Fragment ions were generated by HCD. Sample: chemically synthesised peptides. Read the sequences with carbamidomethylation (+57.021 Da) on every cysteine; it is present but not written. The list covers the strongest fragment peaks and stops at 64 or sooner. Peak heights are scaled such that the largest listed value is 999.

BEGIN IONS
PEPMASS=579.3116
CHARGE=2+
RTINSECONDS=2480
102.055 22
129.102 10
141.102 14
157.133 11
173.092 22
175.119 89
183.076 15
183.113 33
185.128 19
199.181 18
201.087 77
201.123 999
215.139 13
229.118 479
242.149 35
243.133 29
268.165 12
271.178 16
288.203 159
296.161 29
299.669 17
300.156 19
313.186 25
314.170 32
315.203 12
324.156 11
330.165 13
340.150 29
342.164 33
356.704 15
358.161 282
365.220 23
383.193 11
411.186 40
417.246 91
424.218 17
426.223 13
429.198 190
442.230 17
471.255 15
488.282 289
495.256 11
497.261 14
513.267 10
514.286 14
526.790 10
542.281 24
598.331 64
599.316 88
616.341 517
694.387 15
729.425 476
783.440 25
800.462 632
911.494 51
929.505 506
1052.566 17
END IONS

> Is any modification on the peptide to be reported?
Modifications to report: none.

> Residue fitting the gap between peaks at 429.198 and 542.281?
Spacing 113.083 -> leucine or isoleucine (L/I), residue mass 113.084.

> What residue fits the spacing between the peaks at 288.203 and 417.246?
gap=129.043; residue=glutamate (E); residue mass=129.043

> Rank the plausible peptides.
DLEALQAELR
Confidence in the match: secure

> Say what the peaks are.
102.06 -> immonium E; 157.13 -> int. AL-28; 173.09 -> int. EA-28; 175.12 -> y1; 183.08 -> int. EA-18; 185.13 -> int. AL; 201.09 -> int. EA; 201.12 -> a2; 215.14 -> int. LE-28; 229.12 -> b2; 242.15 -> int. LQ; 243.13 -> int. LE; 271.18 -> y2-17; 288.20 -> y2; 296.16 -> int. LEA-18; 299.67 -> y5-18^2; 313.19 -> int. ALQ; 314.17 -> int. LEA; 330.17 -> a3; 340.15 -> b3-18; 356.70 -> y6-17^2; 358.16 -> b3; 365.22 -> y6^2; 411.19 -> b4-18; 417.25 -> y3; 429.20 -> b4; 442.23 -> int. EALQ; 471.26 -> y4-17; 488.28 -> y4; 514.29 -> a5; 542.28 -> b5; 598.33 -> y5-18; 599.32 -> y5-17; 616.34 -> y5; 729.43 -> y6; 783.44 -> y7-17; 800.46 -> y7; 911.49 -> y8-18; 929.51 -> y8

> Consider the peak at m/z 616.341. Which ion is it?
The peak at m/z 616.341 comes from y5, that is, the last 5 residues (QAELR), charge 1+.

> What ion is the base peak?
m/z 201.123 is a2: the first 2 residues (DL), charge 1+, minus CO.